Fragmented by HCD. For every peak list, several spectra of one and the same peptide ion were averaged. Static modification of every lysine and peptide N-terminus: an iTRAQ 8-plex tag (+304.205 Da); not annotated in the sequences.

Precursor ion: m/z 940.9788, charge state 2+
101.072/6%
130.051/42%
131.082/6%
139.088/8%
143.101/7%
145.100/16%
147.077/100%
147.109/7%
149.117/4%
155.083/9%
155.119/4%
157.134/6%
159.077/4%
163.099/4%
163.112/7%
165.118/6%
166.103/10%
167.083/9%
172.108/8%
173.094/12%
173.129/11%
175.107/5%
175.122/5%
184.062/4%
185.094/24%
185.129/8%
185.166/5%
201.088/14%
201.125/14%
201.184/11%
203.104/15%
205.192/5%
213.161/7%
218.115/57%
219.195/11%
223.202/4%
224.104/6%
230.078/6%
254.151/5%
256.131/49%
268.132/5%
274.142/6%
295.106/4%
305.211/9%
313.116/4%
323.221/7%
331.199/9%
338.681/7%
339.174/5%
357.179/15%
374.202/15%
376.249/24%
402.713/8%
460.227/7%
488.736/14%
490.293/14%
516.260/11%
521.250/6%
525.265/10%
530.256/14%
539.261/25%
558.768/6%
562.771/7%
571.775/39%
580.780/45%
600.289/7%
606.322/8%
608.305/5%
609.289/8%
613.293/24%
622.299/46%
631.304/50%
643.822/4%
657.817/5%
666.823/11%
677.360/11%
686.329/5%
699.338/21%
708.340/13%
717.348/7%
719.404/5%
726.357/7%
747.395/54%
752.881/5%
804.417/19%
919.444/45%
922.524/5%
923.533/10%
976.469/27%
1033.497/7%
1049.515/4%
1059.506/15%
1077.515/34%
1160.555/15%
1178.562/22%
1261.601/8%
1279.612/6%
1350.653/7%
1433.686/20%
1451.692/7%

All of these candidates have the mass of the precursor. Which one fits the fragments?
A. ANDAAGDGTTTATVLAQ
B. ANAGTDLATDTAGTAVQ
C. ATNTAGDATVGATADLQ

Final answer: A, ANDAAGDGTTTATVLAQ.

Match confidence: 99%
Matched peaks: y1 = 147.077; y2 = 218.115; b5 = 747.395; int TTA-H2O = 256.131; b7 = 919.444; y1-NH3 = 130.051; b9 = 1077.515; b8 = 976.469; b1 = 376.249; b10 = 1178.562; b13-H2O = 1433.686; b6 = 804.417; b9-H2O = 1059.506; b10-H2O = 1160.555; y2-NH3 = 201.088; b2 = 490.293; y3 = 331.199; cleaved tag = 305.211; b11-H2O = 1261.601; b12 = 1350.653; b13 = 1451.692; b11 = 1279.612; int TTA = 274.142; int GDG = 230.078; Imm-Q = 101.072; a5 = 719.404; a9 = 1049.515